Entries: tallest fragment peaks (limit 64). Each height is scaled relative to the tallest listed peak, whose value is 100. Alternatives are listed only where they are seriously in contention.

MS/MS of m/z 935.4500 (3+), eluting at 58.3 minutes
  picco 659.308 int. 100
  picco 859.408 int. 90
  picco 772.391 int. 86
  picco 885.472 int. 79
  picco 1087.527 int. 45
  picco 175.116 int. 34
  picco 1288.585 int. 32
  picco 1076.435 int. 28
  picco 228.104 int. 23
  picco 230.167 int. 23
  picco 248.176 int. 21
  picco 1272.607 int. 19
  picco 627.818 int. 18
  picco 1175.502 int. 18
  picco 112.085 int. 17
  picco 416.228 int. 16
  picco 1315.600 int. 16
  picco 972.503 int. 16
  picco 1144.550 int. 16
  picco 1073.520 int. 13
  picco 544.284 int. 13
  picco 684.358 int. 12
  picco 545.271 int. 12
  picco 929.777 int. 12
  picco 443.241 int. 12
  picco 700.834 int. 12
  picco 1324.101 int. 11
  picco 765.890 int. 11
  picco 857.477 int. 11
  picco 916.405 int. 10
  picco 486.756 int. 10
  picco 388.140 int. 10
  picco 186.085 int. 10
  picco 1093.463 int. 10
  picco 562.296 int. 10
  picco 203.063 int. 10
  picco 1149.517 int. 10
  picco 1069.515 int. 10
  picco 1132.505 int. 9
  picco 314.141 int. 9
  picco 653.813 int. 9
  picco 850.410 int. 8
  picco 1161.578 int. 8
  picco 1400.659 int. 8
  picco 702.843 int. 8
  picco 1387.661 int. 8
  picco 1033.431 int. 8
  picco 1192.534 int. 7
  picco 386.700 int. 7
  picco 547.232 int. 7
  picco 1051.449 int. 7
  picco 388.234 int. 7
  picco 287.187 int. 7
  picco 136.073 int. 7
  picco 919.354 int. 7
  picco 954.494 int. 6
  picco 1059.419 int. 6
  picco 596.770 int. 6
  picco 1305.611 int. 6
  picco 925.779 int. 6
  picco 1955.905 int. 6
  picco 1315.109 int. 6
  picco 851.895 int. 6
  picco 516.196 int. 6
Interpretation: (tmt)-GEQDLISN(deam)GQQVLVC(cam)NQEGSSRR
Match confidence: 99%
PTMs: a TMT 6/10/11-plex tag on the N-terminus, deamidation on N8 and carbamidomethylation on C15
Intensity explained: 77%
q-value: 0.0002
Precursor neutral mass: 2803.328 Da
Assignments:
  picco 659.308 int. 100 (b4)
  picco 859.408 int. 90 (y15(2+))
  picco 772.391 int. 86 (b5)
  picco 885.472 int. 79 (b6)
  picco 1087.527 int. 45 (b8)
  picco 175.116 int. 34 (y1)
  picco 1288.585 int. 32 (y11-NH3)
  picco 1076.435 int. 28 (y9-NH3)
  picco 228.104 int. 23 (?)
  picco 230.167 int. 23 (tag ion)
  picco 248.176 int. 21 (?)
  picco 1272.607 int. 19 (b10)
  picco 627.818 int. 18 (?)
  picco 1175.502 int. 18 (y10-NH3)
  picco 112.085 int. 17 (immonium R-NH3)
  picco 416.228 int. 16 (b2)
  picco 1315.600 int. 16 (?)
  picco 972.503 int. 16 (b7)
  picco 1144.550 int. 16 (b9)
  picco 1073.520 int. 13 (y19(2+))
  picco 544.284 int. 13 (b3)
  picco 684.358 int. 12 (?)
  picco 545.271 int. 12 (y5-NH3)
  picco 929.777 int. 12 (precursor-NH3(3+))
  picco 443.241 int. 12 (?)
  picco 700.834 int. 12 (?)
  picco 1324.101 int. 11 (?)
  picco 765.890 int. 11 (?)
  picco 857.477 int. 11 (a6)
  picco 916.405 int. 10 (y8-NH3)
  picco 486.756 int. 10 (?)
  picco 388.140 int. 10 (internal SN(deam)GQ)
  picco 186.085 int. 10 (internal GQ)
  picco 1093.463 int. 10 (y9)
  picco 562.296 int. 10 (y5)
  picco 203.063 int. 10 (internal SN(deam))
  picco 1149.517 int. 10 (?)
  picco 1069.515 int. 10 (b8-H2O)
  picco 1132.505 int. 9 (?)
  picco 314.141 int. 9 (internal GQQ)
  picco 653.813 int. 9 (?)
  picco 850.410 int. 8 (y15-H2O(2+))
  picco 1161.578 int. 8 (?)
  picco 1400.659 int. 8 (b11)
  picco 702.843 int. 8 (y12(2+))
  picco 1387.661 int. 8 (y12-NH3)
  picco 1033.431 int. 8 (?)
  picco 1192.534 int. 7 (y10)
  picco 386.700 int. 7 (?)
  picco 547.232 int. 7 (y9(2+))
  picco 1051.449 int. 7 (?)
  picco 388.234 int. 7 (a2)
  picco 287.187 int. 7 (b1)
  picco 136.073 int. 7 (?)
  picco 919.354 int. 7 (?)
  picco 954.494 int. 6 (b7-H2O)
  picco 1059.419 int. 6 (?)
  picco 596.770 int. 6 (y10(2+))
  picco 1305.611 int. 6 (y11)
  picco 925.779 int. 6 (?)
  picco 1955.905 int. 6 (?)
  picco 1315.109 int. 6 (?)
  picco 851.895 int. 6 (?)
  picco 516.196 int. 6 (?)

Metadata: Species: Mus musculus. Sample conditions: run type: fraction series; material: striatum; mixed conditions: vehicle + L-dopa and sitagliptin + L-dopa; fraction: fraction 03. Protein digestion was performed with trypsin. The fragmentation method was HCD, and the measurements were made on Orbitrap Exploris 240.